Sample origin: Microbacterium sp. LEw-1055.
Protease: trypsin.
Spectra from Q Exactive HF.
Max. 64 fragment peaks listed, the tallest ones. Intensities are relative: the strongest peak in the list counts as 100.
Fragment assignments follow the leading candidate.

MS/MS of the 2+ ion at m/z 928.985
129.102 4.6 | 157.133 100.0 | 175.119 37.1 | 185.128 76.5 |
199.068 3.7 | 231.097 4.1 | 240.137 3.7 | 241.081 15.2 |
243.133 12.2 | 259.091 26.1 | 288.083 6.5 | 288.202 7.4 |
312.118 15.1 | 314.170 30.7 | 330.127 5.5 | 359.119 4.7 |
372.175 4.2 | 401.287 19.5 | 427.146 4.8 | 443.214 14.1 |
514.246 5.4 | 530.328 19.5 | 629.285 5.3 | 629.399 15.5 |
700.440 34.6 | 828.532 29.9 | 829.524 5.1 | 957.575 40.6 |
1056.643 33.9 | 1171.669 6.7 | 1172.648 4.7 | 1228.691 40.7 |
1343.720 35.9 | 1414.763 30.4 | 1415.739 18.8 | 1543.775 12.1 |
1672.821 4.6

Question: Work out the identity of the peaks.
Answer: 175.119 [y1 +R], 288.202 [y2 +L], 401.287 [y3 +I], 530.328 [y4 +E], 629.399 [y5 +V], 700.440 [y6 +A], 828.532 [y7 +K], 957.575 [y8 +E], 1056.643 [y9 +V], 1171.669 [y10 +D], 1228.691 [y11 +G], 1343.720 [y12 +D], 1414.763 [y13 +A], 1672.821 [y15 +EE], 185.128 [b2 +AL], 314.170 [b3 +E], 443.214 [b4 +E], 514.246 [b5 +A], 629.285 [b6 +D], 157.133 [a2], 231.097 [int EE-CO], 241.081 [int EE-H2O], 243.133 [int LE], 259.091 [int EE], 288.083 [int DGD], 312.118 [int EEA-H2O], 330.127 [int EEA], 359.119 [int ADGD], 372.175 [int LEE]

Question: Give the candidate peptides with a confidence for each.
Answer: ALEEADGDVEKAVEILR [confident, 99%]

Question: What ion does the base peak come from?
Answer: That peak, m/z 157.133, is a2: the first 2 residues (AL), charge 1+, minus CO.

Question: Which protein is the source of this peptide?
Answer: Elongation factor Ts (tsf, A0A4Y3QPW3, Microbacterium testaceum), residues 26 to 42.

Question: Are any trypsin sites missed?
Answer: No cut occurred after K11, so the count is 1.